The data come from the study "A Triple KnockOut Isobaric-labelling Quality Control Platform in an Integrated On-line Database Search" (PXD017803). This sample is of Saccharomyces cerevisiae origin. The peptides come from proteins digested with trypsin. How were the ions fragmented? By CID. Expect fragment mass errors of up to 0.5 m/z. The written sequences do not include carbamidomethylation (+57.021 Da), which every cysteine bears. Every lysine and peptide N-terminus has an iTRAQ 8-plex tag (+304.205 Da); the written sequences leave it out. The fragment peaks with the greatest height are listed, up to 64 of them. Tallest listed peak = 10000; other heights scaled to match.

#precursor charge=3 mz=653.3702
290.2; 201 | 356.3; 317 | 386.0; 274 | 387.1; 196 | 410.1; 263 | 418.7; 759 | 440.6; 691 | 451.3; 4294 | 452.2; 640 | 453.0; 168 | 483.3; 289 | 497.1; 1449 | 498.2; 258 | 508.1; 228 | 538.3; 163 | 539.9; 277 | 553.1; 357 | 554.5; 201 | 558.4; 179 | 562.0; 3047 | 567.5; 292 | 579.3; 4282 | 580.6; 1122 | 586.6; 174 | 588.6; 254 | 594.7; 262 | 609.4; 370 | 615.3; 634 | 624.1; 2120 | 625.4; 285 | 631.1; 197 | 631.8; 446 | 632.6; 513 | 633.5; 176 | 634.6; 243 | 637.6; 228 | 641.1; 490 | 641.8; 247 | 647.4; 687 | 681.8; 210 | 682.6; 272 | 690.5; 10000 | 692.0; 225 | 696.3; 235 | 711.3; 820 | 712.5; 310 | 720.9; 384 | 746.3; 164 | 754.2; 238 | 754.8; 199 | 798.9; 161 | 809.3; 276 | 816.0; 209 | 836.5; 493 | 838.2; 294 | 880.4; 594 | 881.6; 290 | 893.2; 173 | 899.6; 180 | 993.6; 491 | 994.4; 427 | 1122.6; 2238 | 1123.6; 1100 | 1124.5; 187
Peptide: YLNNALEWAQK
Estimated confidence: 0.99
Formula: C76[13C]14H140N22[15N]2O24; Monoisotopic mass: 1957.0883 Da; Matched intensity: 69%; Cleavages seen: 5 of 10; Source protein: Glucan 1,3-beta-glucosidase 2 (EXG2, P52911); Species: Saccharomyces cerevisiae
Peak annotations:
ion	m/z
b9++	690.5
y1	451.3
y2	579.3
b7++	562.0
b7	1122.6
y8-NH3++	624.1
b6++	497.1
b7 M+1	1123.6
y4++	418.7
y1 M+1	452.2
b5	880.4
y4	836.5
b6	993.6
b5 M+1	881.6
y5++	483.3
y6++	539.9
y2++	290.2